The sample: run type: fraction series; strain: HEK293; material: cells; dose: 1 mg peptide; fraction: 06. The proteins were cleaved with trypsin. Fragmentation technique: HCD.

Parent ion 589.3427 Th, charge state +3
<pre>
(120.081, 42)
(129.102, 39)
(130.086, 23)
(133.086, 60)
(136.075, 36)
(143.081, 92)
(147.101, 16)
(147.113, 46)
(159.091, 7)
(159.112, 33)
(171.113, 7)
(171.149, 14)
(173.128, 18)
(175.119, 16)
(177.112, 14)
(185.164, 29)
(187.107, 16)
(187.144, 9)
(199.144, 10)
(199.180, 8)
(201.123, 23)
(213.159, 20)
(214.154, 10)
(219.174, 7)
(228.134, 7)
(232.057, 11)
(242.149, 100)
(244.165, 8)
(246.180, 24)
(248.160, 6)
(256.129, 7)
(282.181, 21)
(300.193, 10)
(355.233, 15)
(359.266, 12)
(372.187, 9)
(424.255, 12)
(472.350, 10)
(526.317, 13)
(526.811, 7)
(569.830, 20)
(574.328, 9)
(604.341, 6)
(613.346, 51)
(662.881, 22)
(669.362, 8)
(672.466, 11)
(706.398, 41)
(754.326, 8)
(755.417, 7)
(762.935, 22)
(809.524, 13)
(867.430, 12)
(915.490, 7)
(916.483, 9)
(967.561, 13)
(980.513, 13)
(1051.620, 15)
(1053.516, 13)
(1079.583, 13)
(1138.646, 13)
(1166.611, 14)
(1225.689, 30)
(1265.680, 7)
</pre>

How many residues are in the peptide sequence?
Peptide length = 17 residues.

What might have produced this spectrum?
(+43.01)-VVLSVSSGGQHTVLLVK
Certainty: 99%

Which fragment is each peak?
m/z 147.11: y1
m/z 246.18: y2
m/z 359.27: y3
m/z 472.35: y4
m/z 672.47: y6
m/z 809.52: y7
m/z 1051.62: y10
m/z 526.32: y10²⁺
m/z 1138.65: y11
m/z 569.83: y11²⁺
m/z 1225.69: y12
m/z 613.35: y12²⁺
m/z 662.88: y13²⁺
m/z 706.40: y14²⁺
m/z 762.94: y15²⁺
m/z 143.08: b1
m/z 242.15: b2
m/z 355.23: b3
m/z 129.10: y1-H2O
m/z 130.09: y1-NH3
m/z 604.34: y12-H2O²⁺
m/z 424.26: b4-H2O
m/z 214.15: a2
m/z 159.11: internal SV-CO
m/z 173.13: internal LS-CO
m/z 185.16: internal VL-CO
m/z 187.11: internal SV
m/z 201.12: internal LS
m/z 213.16: internal VL
m/z 282.18: internal VLS-H2O
m/z 300.19: internal VLS

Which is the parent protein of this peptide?
Regulator of chromosome condensation (RCC1, P18754), residues 400 to 416.

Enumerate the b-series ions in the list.
b1, b2 and b3.

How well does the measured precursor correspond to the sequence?
The calculated m/z comes out at 589.3439, for an error of -2.0 ppm.

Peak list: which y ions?
y1, y2, y3, y4, y6, y7, y10, y11, y12, y13, y14 and y15.